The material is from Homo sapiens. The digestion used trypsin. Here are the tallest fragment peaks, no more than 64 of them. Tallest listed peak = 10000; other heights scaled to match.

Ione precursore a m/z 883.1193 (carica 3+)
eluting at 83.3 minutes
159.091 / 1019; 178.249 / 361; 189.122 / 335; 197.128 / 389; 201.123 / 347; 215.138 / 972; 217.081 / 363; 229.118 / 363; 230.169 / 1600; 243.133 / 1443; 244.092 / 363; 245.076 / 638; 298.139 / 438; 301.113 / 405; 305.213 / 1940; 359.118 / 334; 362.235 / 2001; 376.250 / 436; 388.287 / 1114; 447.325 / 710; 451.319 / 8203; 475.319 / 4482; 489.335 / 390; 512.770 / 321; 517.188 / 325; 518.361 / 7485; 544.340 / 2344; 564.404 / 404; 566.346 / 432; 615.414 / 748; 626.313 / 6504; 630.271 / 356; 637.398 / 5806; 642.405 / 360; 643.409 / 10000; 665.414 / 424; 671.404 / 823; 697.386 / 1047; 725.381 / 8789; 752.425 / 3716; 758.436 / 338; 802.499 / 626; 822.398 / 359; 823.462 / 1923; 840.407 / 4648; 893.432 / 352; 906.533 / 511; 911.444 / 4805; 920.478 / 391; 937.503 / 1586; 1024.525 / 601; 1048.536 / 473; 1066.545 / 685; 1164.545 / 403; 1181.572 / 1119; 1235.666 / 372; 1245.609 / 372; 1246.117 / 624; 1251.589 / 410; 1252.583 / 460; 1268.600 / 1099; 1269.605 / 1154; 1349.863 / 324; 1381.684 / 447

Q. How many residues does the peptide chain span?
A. Residue count: 18.

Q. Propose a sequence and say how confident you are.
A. (tmtpro)-GLC(triox)VDALIELSDENADWK(tmtpro) (prob. 0.90)

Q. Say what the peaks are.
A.
451.319  y1
637.398  y2
752.425  y3
823.462  y4
937.503  y5
1066.545  y6
1181.572  y7
1268.600  y8
1381.684  y9
362.235  b1
475.319  b2
626.313  b3
725.381  b4
840.407  b5
911.444  b6
1024.525  b7
920.478  y5-NH3
1048.536  y6-H2O
1164.545  y7-NH3
1251.589  y8-NH3
822.398  b5-H2O
893.432  b6-H2O
447.325  a2
697.386  a4
201.123  LS internal
215.138  IE-CO internal
217.081  DE-CO internal
243.133  IE internal
244.092  EN internal
245.076  DE internal
301.113  NAD internal
359.118  DEN internal
159.091  imm. W
305.213  cleaved tag
1252.583  y8-NH3 isotope
1269.605  y8 isotope